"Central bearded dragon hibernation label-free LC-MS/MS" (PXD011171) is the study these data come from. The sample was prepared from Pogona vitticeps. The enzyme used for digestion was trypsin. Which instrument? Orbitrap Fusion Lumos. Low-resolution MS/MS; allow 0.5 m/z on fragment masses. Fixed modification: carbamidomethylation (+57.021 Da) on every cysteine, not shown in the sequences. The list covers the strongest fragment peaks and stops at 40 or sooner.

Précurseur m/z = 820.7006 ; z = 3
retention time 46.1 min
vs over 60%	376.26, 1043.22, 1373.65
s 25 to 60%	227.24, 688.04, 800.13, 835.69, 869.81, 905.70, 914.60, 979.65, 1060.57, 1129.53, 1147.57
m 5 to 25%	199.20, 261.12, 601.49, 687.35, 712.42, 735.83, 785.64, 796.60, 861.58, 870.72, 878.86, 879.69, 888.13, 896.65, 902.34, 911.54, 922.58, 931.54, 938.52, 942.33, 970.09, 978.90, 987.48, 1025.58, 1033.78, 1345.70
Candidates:
- TNFHQRFESPEPQASAEQPEM - 99%
Elemental formula: C105H154N30O37S; Monoisotopic mass: 2459.0812 Da; Protein match: Vacuolar protein sorting-associated protein 26A isoform X1 (VPS26A, A0ABM5G0X5); Location: 309-329; Taxon: Pogona vitticeps; Measured neutral mass: 2459.080 Da; Residues whose order the peaks leave open: T1-F7, P10-E11, P19-M21
Peak labels: 1373.65: b11, 376.26: y3, 1043.22: b18++, 800.13: b13++, 835.69: b14++, 1060.57: b8, 1147.57: b9, 905.70: b16-H2O++, 914.60: b16++, 1129.53: b9-H2O, 978.90: b17++, 687.35: b11++ or y6-NH3, 970.09: b17-H2O++, 199.20: b2-NH3, 735.83: b12++, 931.54: b7, 878.86: b15++, 261.12: y2-H2O